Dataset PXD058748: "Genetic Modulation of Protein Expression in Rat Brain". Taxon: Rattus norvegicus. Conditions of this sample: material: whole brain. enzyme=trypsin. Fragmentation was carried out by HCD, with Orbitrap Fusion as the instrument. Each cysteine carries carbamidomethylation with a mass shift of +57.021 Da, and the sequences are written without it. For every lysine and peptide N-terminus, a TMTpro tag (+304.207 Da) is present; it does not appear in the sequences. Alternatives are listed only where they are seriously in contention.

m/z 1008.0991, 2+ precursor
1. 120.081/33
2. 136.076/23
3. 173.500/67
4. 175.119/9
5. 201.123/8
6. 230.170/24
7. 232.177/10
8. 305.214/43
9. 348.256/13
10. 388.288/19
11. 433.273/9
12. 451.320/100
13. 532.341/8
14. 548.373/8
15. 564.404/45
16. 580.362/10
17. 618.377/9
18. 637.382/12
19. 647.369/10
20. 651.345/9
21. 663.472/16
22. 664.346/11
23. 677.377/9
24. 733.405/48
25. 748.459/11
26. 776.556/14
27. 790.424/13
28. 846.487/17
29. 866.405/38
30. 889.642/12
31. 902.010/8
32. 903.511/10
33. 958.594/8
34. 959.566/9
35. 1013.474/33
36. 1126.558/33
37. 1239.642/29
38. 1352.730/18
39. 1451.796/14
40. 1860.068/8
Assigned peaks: 451.320 y1, 564.404 y2, 663.472 y3, 776.556 y4, 889.642 y5, 664.346 b3, 866.405 b5, 1013.474 b6, 1126.558 b7, 1239.642 b8, 1352.730 b9, 1451.796 b10, 120.081 imm F, 305.214 tag ion
Sequence: TEESDFLLLVLK
How sure: confident
Other possibilities: none close
Mods: only the fixed ones
Theoretical neutral mass: 2014.1847 Da
Mass error: -0.5 ppm
Bond coverage: 8 of 11
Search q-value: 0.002
From protein: RNA helicase (Dhx57, A0A0G2JZH9)
Location: 773-784
Taxon: Rattus norvegicus
Order not shown by the fragments: T1-E3, S4-D5